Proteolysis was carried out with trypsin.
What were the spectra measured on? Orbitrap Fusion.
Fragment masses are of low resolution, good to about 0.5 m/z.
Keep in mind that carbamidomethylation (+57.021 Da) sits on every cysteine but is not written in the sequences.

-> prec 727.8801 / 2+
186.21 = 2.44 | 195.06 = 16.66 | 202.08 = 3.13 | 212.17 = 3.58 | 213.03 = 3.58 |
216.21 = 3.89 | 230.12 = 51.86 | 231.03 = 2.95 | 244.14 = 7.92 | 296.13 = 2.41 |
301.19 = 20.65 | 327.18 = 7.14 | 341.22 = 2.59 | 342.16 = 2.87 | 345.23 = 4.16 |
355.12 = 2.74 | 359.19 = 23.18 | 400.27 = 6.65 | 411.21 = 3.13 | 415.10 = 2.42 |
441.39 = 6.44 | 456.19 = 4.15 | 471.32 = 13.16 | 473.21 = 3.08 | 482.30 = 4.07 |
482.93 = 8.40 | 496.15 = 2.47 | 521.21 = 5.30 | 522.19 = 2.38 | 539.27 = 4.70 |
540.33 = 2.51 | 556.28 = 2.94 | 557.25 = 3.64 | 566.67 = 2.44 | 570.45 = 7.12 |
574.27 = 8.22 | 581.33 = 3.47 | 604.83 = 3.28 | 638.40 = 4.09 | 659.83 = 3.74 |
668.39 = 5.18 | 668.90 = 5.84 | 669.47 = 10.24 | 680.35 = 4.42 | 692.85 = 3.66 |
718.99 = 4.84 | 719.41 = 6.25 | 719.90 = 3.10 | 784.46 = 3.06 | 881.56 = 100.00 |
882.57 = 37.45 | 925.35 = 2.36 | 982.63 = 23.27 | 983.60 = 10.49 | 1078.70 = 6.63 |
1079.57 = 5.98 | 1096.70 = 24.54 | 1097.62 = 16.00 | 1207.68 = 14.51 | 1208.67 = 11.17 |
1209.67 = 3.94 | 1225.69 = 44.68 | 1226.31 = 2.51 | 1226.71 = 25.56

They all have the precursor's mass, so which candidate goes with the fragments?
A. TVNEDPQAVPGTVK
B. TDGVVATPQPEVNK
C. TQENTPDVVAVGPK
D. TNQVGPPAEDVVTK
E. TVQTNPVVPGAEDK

C; TQENTPDVVAVGPK.

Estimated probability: 99%
Fragment annotation:
244.14: y2+ +PK
301.19: y3+ +G
400.27: y4+ +V
471.32: y5+ +A
570.45: y6+ +V
669.47: y7+ +V
784.46: y8+ +D
881.56: y9+ +P
441.39: y9++
982.63: y10+ +T
1096.70: y11+ +N
1225.69: y12+ +E
230.12: b2+ +TQ
359.19: b3+ +E
473.21: b4+ +N
574.27: b5+ +T
482.93: y10-H2O++
1078.70: y11-H2O+
1207.68: y12-H2O+
212.17: b2-H2O+
213.03: b2-NH3+
341.22: b3-H2O+
342.16: b3-NH3+
456.19: b4-NH3+
556.28: b5-H2O+
557.25: b5-NH3+
202.08: a2+
718.99: parent-H2O++
882.57: y9+ 13C
983.60: y10+ 13C
1097.62: y11+ 13C